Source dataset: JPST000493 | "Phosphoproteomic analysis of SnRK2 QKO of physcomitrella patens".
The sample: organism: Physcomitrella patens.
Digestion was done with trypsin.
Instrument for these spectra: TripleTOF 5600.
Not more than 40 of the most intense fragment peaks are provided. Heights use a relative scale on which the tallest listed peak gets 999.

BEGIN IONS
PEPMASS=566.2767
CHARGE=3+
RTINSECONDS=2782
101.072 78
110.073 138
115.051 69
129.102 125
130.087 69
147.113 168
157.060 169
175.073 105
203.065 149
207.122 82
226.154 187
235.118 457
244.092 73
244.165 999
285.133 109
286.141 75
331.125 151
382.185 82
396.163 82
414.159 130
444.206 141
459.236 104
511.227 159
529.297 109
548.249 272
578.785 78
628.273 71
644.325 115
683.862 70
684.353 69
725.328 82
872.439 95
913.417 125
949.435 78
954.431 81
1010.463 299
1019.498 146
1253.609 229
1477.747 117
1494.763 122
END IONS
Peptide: SDQLPHFEVDAVDPK
Posterior probability: 99%
Other possibilities: -
Modifications: none; Elemental formula: C75H113N19O26; Share of listed intensity explained: 76%; Bond coverage: 11 of 14; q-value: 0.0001; Residues the ladder does not order: S1-D2, A11-D13
Assigned peaks:
| m/z | ion |
|---|---|
| 101.072 | immonium Q |
| 110.073 | immonium H |
| 129.102 | y1-H2O |
| 130.087 | y1-NH3 |
| 147.113 | y1 |
| 175.073 | a2 |
| 203.065 | b2 |
| 207.122 | int. PH-CO |
| 226.154 | y2-H2O |
| 235.118 | int. PH |
| 244.092 | int. DQ |
| 244.165 | y2 |
| 285.133 | int. HF |
| 286.141 | int. VDA |
| 331.125 | b3 |
| 382.185 | int. PHF |
| 444.206 | b4 |
| 511.227 | int. PHFE |
| 529.297 | y5 |
| 578.785 | y10(2+) |
| 644.325 | y6 |
| 683.862 | y12(2+) |
| 725.328 | int. PHFEVD |
| 872.439 | y8 |
| 954.431 | b8 |
| 1019.498 | y9 |
| 1253.609 | y11 |
| 1477.747 | y13-NH3 |
| 1494.763 | y13 |